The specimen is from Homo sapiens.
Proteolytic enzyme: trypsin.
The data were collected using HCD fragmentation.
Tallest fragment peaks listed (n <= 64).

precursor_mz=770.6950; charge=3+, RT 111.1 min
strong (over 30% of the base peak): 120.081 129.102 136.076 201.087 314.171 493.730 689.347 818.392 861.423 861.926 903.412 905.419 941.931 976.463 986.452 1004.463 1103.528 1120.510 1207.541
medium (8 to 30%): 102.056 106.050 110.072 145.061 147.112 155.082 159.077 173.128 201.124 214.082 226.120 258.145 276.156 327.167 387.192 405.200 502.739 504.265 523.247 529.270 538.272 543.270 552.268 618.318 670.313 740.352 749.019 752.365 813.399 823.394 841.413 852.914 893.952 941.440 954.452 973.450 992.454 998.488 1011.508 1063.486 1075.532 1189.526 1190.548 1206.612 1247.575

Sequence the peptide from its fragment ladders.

The uncharged mass of the precursor at m/z 770.6950 (3+) is 2309.063 Da.

y-ion ladder, read starting at the C-terminus, from H2O plus a proton (19.018):
y1 147.112: +128.094 = K
y2 276.156: +129.044 = E
y3 405.200: +129.044 = E
y4 504.265: +99.065 = V
y5 618.318: +114.053 = N
y6 689.347: +71.029 = A
y7 818.392: +129.045 = E
y8 905.419: +87.027 = S
y9 976.463: +71.044 = A
y10 1063.486: +87.023 = S
y11 1120.510: +57.024 = G
y12 1207.541: +87.031 = S
From the final y ion to the full peptide (MH+): 1102.53 = a gap that this step does not resolve

b ladder, starting at 1.007 for a proton, read from the N-terminus:
b ion 903.412: +902.405 = a gap that this step does not resolve
b ion 1004.463: +101.051 = T
b ion 1103.528: +99.065 = V
b ion 1190.548: +87.020 = S
b ion 1247.575: +57.027 = G

These singly charged ions give only part of the sequence: [902.405]TVSGSASEANVEEK.

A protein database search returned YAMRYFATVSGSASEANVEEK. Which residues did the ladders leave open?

- YAMRYFA: calculated 902.411, observed 902.405
Peptide mass: 2309.063 Da (calculated).

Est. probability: 99%
Fragment assignments:
102.056  imm E
120.081  imm F
129.102  y_1-H2O
136.076  imm Y
145.061  internal SG
147.112  y_1
159.077  internal SA
173.128  internal TV-CO
201.087  internal EA
201.124  internal TV
258.145  y_2-H2O
276.156  y_2
387.192  y_3-H2O
405.200  y_3
493.730  b_8-H2O++
502.739  b_8++
504.265  y_4
523.247  y_10-H2O++
538.272  internal RYFA
543.270  b_9-H2O++
552.268  b_9++
618.318  y_5
689.347  y_6
813.399  y_16++
818.392  y_7
903.412  b_7
905.419  y_8
976.463  y_9
986.452  b_8-H2O
1004.463  b_8
1063.486  y_10
1075.532  a_9
1103.528  b_9
1120.510  y_11
1189.526  y_12-H2O
1190.548  b_10
1207.541  y_12
1247.575  b_11